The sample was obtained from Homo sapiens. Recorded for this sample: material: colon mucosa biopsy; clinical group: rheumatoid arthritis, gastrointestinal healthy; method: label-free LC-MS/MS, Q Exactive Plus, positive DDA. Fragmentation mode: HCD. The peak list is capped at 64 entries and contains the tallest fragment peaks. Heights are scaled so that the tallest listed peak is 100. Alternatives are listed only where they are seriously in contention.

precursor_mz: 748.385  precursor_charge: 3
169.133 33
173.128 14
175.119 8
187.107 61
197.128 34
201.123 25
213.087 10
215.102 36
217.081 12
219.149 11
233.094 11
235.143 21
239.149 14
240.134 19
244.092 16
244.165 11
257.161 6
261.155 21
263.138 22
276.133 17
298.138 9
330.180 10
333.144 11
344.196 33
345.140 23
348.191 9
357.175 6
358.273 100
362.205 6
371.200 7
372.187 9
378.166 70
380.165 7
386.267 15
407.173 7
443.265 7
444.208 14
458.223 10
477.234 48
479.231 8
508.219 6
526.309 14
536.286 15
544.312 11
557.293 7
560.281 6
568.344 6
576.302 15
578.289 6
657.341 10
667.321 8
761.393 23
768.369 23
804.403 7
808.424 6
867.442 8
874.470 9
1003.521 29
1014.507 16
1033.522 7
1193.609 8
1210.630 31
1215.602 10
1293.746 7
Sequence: DVYVVTDQIPVFVTMFQKN (99%)
Modifications: none
Organism: Homo sapiens
Order taken from the database: D1-V2, T6-I9, F16-Q17, K18-N19
Peak annotations: 261.155: y2; 536.286: y4; 667.321: y5; 768.369: y6; 867.442: y7; 1014.507: y8; 557.293: y9²⁺; 1210.630: y10; 215.102: b2; 378.166: b3; 477.234: b4; 576.302: b5; 1033.522: b9; 372.187: y3-NH3; 1193.609: y10-NH3; 187.107: a2; 330.180: internal-FVT-H2O; 344.196: internal-PVF; 345.140: internal-TDQ; 348.191: internal-FVT; 357.175: internal-DQI; 362.205: internal-VYV; 380.165: internal-TMF; 407.173: internal-MFQ; 443.265: internal-PVFV; 444.208: internal-VTDQ; 458.223: internal-TDQI; 479.231: internal-FVTM; 508.219: internal-TMFQ; 544.312: internal-PVFVT